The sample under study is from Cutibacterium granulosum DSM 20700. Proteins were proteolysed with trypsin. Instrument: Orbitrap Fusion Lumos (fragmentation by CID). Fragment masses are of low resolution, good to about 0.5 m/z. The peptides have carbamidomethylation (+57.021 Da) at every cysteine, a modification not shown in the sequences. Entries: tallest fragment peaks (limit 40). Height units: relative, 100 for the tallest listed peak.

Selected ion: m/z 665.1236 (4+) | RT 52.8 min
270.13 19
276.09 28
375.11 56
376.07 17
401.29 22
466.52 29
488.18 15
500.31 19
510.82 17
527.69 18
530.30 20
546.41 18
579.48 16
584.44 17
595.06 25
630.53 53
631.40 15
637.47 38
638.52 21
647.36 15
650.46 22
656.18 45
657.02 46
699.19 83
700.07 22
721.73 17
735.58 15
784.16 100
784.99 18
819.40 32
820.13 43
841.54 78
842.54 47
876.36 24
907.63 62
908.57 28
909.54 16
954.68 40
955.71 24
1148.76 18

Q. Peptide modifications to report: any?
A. No reportable modification.

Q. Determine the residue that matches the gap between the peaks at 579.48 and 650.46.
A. The match is alanine (A): gap 70.98, residue mass 71.04.

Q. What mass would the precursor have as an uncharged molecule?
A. 2656.465 Da [(m/z − 1.00728) × 4].

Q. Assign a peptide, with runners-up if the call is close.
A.
#1 LRPLVAAGELAGIHAEGPFLAENRR | high

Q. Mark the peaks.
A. 530.30 -> y9^2, 595.06 -> y10^2, 630.53 -> y11^2, 699.19 -> y12^2, 466.52 -> y12^3, 784.16 -> y14^2, 819.40 -> y15^2, 876.36 -> y16^2, 584.44 -> y16^3, 270.13 -> b2, 579.48 -> b5, 650.46 -> b6, 907.63 -> b9, 510.82 -> b10^2, 546.41 -> b11^2, 1148.76 -> b12, 735.58 -> b15^2, 908.57 -> b9 isotope

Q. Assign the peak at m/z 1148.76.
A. The peak at m/z 1148.76 is the ion b12, which here means the first 12 residues (LRPLVAAGELAG), charge 1+.

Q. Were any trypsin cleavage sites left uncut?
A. Missed cleavage count: 1; located after R24.